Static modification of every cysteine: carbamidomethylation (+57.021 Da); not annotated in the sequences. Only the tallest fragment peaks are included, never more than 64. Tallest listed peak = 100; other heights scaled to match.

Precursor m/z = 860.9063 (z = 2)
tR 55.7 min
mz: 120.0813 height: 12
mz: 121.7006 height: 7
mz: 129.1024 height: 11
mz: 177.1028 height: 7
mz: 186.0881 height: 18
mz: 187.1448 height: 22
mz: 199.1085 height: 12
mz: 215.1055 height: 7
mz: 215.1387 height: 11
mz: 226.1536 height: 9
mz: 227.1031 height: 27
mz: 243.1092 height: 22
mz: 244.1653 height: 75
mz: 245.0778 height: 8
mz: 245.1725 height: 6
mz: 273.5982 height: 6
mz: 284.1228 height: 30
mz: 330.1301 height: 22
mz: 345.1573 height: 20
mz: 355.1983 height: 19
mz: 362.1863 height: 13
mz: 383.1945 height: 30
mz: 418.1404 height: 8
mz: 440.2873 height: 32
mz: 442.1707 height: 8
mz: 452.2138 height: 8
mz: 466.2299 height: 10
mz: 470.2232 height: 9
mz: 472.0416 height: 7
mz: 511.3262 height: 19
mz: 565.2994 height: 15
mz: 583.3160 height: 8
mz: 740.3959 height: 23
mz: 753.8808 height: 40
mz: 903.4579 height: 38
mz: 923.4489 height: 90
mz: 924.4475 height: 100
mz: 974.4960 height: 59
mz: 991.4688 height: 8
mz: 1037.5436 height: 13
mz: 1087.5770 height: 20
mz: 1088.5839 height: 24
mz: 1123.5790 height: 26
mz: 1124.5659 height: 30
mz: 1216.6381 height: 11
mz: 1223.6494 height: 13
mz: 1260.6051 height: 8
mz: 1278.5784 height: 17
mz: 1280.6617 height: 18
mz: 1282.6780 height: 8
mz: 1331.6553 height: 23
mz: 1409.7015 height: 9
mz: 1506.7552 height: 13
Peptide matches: {"ANGFDELAYNDAPVPK": "90%"}
PTMs: none
Chemical formula: C77H113N19O26
Precursor mass error: -7.2 ppm
From protein: DNA, SC023 (AO090023000745, Q2UGR4)
Protein positions: 15-30
Measured neutral mass: 1719.798 Da
What each peak is: 244.1653 y2, 440.2873 y4, 511.3262 y5, 740.3959 y7, 903.4579 y8, 974.4960 y9, 1087.5770 y10, 1216.6381 y11, 1331.6553 y12, 186.0881 b2, 243.1092 b3, 129.1024 y1-18, 226.1536 y2-18, 284.1228 DAP internal, 383.1945 DAPV internal, 120.0813 imm. F, 1088.5839 y10 13C

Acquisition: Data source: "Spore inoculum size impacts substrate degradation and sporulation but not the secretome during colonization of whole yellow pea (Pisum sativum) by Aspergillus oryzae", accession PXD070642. The study covers Lathyrus oleraceus and Aspergillus oryzae RIB40. Cleavage enzyme: trypsin. Instrument = Orbitrap Exploris 480.